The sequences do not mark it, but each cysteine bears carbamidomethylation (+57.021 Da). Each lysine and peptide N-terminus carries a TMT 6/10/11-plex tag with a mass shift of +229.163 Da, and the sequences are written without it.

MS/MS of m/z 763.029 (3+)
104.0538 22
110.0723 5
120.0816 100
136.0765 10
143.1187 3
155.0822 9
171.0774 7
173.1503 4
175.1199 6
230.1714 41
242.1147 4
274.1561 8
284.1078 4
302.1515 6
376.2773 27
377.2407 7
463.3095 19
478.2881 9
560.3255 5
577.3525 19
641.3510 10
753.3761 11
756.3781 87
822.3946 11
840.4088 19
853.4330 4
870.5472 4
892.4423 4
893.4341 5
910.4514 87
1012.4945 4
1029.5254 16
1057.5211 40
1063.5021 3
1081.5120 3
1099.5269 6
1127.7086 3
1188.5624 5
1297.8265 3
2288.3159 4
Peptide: FTYDPGFM[Oxidation]STASCNSK [secure, 99%]
Calculated monoisotopic mass: 2286.0703 Da | Backbone bonds with an ion: 10 of 15 | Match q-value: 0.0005 | Protein match: Citrate synthase (cisY, Q0K8G2) | Protein positions: 45-60 | Organism: Cupriavidus necator | Observed mass: 2286.065 Da | Stretches of unproven order: M8-C13
Identified fragments:
| m/z | ion |
|---|---|
| 104.0538 | imm. M |
| 120.0816 | imm. F |
| 136.0765 | imm. Y |
| 155.0822 | int(PG) |
| 230.1714 | whole tag |
| 302.1515 | int(PGF) |
| 376.2773 | y1 |
| 377.2407 | b1 |
| 463.3095 | y2 |
| 478.2881 | b2 |
| 560.3255 | y3-NH3 |
| 577.3525 | y3 |
| 641.3510 | b3 |
| 756.3781 | b4 |
| 853.4330 | b5 |
| 892.4423 | b6-H2O |
| 910.4514 | b6 |
| 1029.5254 | a7 |
| 1057.5211 | b7 |

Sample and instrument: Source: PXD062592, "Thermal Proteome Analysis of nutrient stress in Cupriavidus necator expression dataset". This sample is of Cupriavidus necator H16 origin. Sample details: strain: H16; material: cells. The peptides come from proteins digested with trypsin. Instrument | Q Exactive. Processing: isotope clusters collapsed and converted to charge 1; other peaks left as measured.